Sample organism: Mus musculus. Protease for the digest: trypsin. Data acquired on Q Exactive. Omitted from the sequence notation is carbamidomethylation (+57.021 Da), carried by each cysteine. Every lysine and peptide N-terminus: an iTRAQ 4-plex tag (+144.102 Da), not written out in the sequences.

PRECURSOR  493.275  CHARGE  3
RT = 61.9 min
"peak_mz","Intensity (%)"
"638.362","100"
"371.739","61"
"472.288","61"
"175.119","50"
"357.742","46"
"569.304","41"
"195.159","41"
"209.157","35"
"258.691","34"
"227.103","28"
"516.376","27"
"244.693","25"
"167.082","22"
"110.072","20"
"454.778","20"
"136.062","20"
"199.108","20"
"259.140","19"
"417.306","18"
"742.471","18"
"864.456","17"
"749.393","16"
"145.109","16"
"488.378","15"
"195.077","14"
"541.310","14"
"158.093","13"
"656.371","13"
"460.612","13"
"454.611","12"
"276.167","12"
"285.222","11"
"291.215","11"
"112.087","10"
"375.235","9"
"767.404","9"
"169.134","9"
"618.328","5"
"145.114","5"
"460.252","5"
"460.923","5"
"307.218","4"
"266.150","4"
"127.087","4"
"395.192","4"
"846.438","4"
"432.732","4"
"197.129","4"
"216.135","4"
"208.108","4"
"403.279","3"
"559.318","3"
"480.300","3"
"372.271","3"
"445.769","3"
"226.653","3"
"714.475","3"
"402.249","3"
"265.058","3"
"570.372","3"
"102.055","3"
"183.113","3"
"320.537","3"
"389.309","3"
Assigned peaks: {"175.119": "y1 +R", "276.167": "y2 +T", "375.235": "y3 +V", "472.288": "y4 +P", "417.306": "b1 +K", "209.157": "b1^2", "516.376": "b2 +V", "258.691": "b2^2", "307.218": "b3^2 +P", "742.471": "b4 +E", "371.739": "b4^2", "158.093": "y1-NH3", "259.140": "y2-NH3", "541.310": "y5-H3PO4", "638.362": "y6-H3PO4", "767.404": "y7-H3PO4", "864.456": "y8-H3PO4", "432.732": "y8-H3PO4^2", "454.778": "b6-H3PO4^2", "389.309": "a1", "488.378": "a2", "714.475": "a4", "460.612": "parent-H3PO4^3", "169.134": "int. VP-CO", "197.129": "int. VP", "199.108": "int. PE-CO", "227.103": "int. PE", "265.058": "int. PS(+79.97)", "102.055": "imm(E)", "112.087": "imm(R-NH3)", "145.109": "cleaved tag"}
Candidate sequences:
* KVPEPS(+79.97)PVTR: 99%
Chemical formula: C57[13C]6H109N16[15N]2O20P
Theoretical neutral mass: 1476.7945 Da
Source protein: Kinesin-like protein KIF21A (Kif21a, Q9QXL2)
Protein positions: 1236-1245